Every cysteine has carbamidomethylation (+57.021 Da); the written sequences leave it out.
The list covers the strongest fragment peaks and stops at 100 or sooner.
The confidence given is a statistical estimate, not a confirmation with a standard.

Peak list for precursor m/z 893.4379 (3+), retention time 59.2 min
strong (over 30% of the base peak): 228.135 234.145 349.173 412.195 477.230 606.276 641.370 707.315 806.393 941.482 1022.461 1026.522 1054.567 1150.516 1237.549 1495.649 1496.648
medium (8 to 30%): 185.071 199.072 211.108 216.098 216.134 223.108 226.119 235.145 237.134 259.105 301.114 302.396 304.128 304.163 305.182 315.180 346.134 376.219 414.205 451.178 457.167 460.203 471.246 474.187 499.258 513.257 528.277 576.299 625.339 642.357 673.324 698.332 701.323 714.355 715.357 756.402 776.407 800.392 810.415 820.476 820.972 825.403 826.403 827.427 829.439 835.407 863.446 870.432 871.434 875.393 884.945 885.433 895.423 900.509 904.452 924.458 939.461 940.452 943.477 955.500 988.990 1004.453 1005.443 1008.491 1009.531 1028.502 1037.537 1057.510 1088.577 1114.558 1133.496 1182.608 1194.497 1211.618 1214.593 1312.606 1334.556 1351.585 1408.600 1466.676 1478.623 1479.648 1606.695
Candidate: VQWKVDNALQSGNSQESVTEQDSK as its M+1 isotope [probable]
Calculated mass: 2676.2627 Da | Backbone bonds with an ion: 19 of 23 | Neutral mass: 2677.292 Da (M+1 peak)
Ion assignments: b2-NH3+ = 211.108 | int. QS = 216.098 | y2-H2O+ = 216.134 | b2+ = 228.135 | y2+ = 234.145 | int. SGN = 259.105 | int. DNA = 301.114 | int. WK = 315.180 | int. SGNS = 346.134 | y3+ = 349.173 | b3+ = 414.205 | y4-NH3+ = 460.203 | b8++ = 471.246 | y4+ = 477.230 | y5+ = 606.276 | b5+ = 641.370 | y6+ = 707.315 | b6+ = 756.402 | y7+ = 806.393 | b7+ = 870.432 | b7+ 13C = 871.434 | y8-H2O+ = 875.393 | y17-H2O++ = 895.423 | b8-NH3+ = 924.458 | b8+ = 941.482 | y9-H2O+ = 1004.453 | y9-NH3+ = 1005.443 | y9+ = 1022.461 | b9-NH3+ = 1037.537 | b9+ = 1054.567 | y10-NH3+ = 1133.496 | y10+ = 1150.516 | b10+ = 1182.608 | y11+ = 1237.549 | y12-NH3+ = 1334.556 | y12+ = 1351.585 | y13+ = 1408.600 | y14-NH3+ = 1478.623 | y14+ = 1495.649 | y14+ 13C = 1496.648 | y15-NH3+ = 1606.695

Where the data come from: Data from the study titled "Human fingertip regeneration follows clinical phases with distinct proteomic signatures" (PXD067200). Species: Homo sapiens. Recorded for this sample: material: wound fluid; clinical group: fingertip amputation wound; treatment: silicone finger cap. Cleavage enzyme: trypsin. Measurements were performed with Q Exactive HF as the instrument.